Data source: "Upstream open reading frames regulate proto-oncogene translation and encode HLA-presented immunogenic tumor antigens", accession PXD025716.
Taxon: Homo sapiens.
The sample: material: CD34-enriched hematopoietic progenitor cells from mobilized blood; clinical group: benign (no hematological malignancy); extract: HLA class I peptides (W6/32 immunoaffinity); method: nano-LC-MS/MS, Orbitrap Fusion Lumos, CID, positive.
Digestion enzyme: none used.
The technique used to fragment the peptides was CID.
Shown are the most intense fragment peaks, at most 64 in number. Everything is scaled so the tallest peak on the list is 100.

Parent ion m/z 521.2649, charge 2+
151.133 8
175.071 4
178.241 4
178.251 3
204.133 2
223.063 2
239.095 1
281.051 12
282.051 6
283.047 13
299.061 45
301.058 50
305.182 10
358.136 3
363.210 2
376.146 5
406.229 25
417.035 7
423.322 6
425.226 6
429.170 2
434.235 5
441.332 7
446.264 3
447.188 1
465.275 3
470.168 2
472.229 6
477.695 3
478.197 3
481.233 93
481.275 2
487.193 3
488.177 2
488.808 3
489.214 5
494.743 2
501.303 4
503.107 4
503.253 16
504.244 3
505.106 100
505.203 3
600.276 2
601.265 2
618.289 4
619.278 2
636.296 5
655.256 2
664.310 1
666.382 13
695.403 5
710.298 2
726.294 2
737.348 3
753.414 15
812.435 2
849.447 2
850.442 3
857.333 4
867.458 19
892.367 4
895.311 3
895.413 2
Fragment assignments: {"y4": 406.229, "y8": 867.458, "y7": 753.414, "y6": 666.382, "y3": 305.182, "y8-H2O++": 425.226, "b6": 636.296, "b4": 376.146, "y8++": 434.235, "y5-H2O": 501.303, "b2": 175.071, "b6-H2O": 618.289, "b5-H2O": 505.203, "b7": 737.348, "b4-H2O": 358.136, "b6-NH3": 619.278, "y8-H2O": 849.447, "b9": 895.413, "y2": 204.133}
Best match: SSNSFITTGK
Reliability: 99%
Modifications: none | Error: +1.4 ppm | Backbone bonds with an ion: 7 of 9 | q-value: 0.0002 | From protein: Lipopolysaccharide-responsive and beige-like anchor protein (LRBA, P50851) | Species: Homo sapiens | Neutral mass: 1040.515 Da
Looks chimeric with: SPMADRSM[Oxidation]M, charge 2, m/z 521.21; its peaks: y5 655.256, y6 726.294, y7 857.333, b8 892.367